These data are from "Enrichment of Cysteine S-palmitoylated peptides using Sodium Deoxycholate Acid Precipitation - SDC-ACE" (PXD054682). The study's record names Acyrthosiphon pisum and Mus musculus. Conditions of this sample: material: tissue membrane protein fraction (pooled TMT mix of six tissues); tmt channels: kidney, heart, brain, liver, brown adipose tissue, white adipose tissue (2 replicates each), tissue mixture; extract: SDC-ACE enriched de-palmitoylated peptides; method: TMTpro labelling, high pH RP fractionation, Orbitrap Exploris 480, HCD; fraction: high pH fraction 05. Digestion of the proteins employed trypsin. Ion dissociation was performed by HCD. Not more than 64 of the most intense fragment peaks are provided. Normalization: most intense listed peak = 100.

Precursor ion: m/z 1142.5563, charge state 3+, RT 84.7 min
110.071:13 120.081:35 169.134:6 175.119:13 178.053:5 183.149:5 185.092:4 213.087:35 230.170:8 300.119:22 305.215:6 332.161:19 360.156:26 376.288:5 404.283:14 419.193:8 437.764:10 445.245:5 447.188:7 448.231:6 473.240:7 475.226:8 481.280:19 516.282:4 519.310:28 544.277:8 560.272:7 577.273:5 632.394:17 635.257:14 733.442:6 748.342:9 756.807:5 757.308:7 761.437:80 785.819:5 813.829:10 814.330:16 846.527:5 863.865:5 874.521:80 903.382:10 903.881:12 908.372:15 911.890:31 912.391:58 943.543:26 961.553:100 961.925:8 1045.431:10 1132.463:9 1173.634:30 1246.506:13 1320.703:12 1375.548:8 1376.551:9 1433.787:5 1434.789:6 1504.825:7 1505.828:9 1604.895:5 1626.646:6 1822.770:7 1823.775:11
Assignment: (tmtpro)-VDLEISPDFLAVPVGGHENSHC(cam)IC(cam)GNER
ID confidence: 0.99
Formula: C140[13C]7H230N40[15N]2O48S2; Monoisotopic mass: 3424.6465 Da; Explained intensity: 88%; Bonds covered: 22 of 27; Protein's organism: Mus musculus; Residues the ladder does not order: P7-D8, P13-V14, G25-E27
Labelled peaks:
110.071 13 imm H
120.081 35 imm F
169.134 6 unassigned
175.119 13 y1
178.053 5 unassigned
183.149 5 unassigned
185.092 4 internal SP
213.087 35 internal PD
230.170 8 unassigned
300.119 22 internal SPD
305.215 6 whole tag
332.161 19 unassigned
360.156 26 internal PDF
376.288 5 a1
404.283 14 b1
419.193 8 unassigned
437.764 10 unassigned
445.245 5 unassigned
447.188 7 internal SPDF
448.231 6 internal PVGGH
473.240 7 internal PDFL
475.226 8 y4
481.280 19 unassigned
516.282 4 unassigned
519.310 28 b2
544.277 8 internal PDFLA
560.272 7 unassigned
577.273 5 internal PVGGHE
632.394 17 b3
635.257 14 y5
733.442 6 a4
748.342 9 y6
756.807 5 y12^2+
757.308 7 y12^2+ isotope
761.437 80 b4
785.819 5 unassigned
813.829 10 y14^2+
814.330 16 y14^2+ isotope
846.527 5 a5
863.865 5 unassigned
874.521 80 b5
903.382 10 y16-17^2+
903.881 12 y16-17^2+ isotope
908.372 15 y7
911.890 31 y16^2+
912.391 58 y16^2+ isotope
943.543 26 b6-18
961.553 100 b6
961.925 8 unassigned
1045.431 10 y8
1132.463 9 y9
1173.634 30 b8
1246.506 13 y10
1320.703 12 b9
1375.548 8 y11
1376.551 9 y11 isotope
1433.787 5 b10
1434.789 6 b10 isotope
1504.825 7 b11
1505.828 9 b11 isotope
1604.895 5 unassigned
1626.646 6 y14
1822.770 7 y16
1823.775 11 y16 isotope